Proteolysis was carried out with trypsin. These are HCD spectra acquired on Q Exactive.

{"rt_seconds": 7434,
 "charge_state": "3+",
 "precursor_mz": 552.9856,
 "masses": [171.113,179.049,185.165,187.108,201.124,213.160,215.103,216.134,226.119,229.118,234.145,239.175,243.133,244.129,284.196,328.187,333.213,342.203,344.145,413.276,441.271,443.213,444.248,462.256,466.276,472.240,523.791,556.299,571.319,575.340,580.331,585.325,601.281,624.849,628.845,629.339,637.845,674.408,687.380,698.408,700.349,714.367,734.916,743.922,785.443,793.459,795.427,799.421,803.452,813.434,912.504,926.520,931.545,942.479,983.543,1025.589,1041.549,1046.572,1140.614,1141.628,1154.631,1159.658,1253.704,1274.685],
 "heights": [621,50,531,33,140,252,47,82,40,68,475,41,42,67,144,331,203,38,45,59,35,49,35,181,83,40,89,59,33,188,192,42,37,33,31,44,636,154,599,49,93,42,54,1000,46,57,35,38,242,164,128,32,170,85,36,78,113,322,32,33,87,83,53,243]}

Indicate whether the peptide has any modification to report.
No, none.

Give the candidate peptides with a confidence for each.
AVLVDIDKEVIEVSK - secure

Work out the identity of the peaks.
  234.145 y(2)
  333.213 y(3)
  462.256 y(4)
  575.340 y(5)
  674.408 y(6)
  803.452 y(7)
  931.545 y(8)
  466.276 y(8) 2+
  1046.572 y(9)
  523.791 y(9) 2+
  1159.658 y(10)
  580.331 y(10) 2+
  1274.685 y(11)
  637.845 y(11) 2+
  687.380 y(12) 2+
  743.922 y(13) 2+
  793.459 y(14) 2+
  171.113 b(2)
  284.196 b(3)
  983.543 b(9)
  216.134 y(2)-H2O
  444.248 y(4)-H2O
  785.443 y(7)-H2O
  628.845 y(11)-H2O 2+
  734.916 y(13)-H2O 2+
  185.165 internal VL-CO
  187.108 internal VS
  201.124 internal DI-CO
  213.160 internal VL
  215.103 internal VD
  229.118 internal DI
  243.133 internal IE
  244.129 internal DK
  328.187 internal LVD
  342.203 internal EVI
  344.145 internal DID
  441.271 internal LVDI
  443.213 internal VDID
  472.240 internal DIDK

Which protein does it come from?
Polyamine aminopropyltransferase 1 (speE1, O66473), residues 104 to 118.

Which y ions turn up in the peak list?
y2, y3, y4, y5, y6, y7, y8, y9, y10, y11, y12, y13 and y14.

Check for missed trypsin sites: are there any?
Uncut after K8; total 1.

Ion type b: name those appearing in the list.
b2, b3 and b9.